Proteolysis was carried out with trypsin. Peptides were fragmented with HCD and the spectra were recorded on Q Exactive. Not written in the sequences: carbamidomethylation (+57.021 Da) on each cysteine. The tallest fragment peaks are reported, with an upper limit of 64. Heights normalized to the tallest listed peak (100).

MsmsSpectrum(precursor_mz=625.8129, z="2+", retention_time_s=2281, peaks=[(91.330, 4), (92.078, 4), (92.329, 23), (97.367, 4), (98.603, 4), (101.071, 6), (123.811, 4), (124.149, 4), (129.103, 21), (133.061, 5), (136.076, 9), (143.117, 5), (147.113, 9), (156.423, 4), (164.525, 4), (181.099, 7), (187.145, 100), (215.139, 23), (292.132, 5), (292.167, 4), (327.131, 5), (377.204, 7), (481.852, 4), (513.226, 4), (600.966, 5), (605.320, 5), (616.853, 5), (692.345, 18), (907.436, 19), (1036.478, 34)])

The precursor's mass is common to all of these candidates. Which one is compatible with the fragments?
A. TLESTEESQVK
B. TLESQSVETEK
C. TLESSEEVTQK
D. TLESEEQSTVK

(B)
Matched b and y ion counts: 4 for A, 7 for B, 4 for C and 4 for D.

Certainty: 99%
Fragment ions: 101.071 is Q immonium; 129.103 is y1-H2O; 147.113 is y1; 187.145 is a2; 215.139 is b2; 377.204 is y3; 605.320 is y5; 692.345 is y6; 907.436 is y8; 1036.478 is y9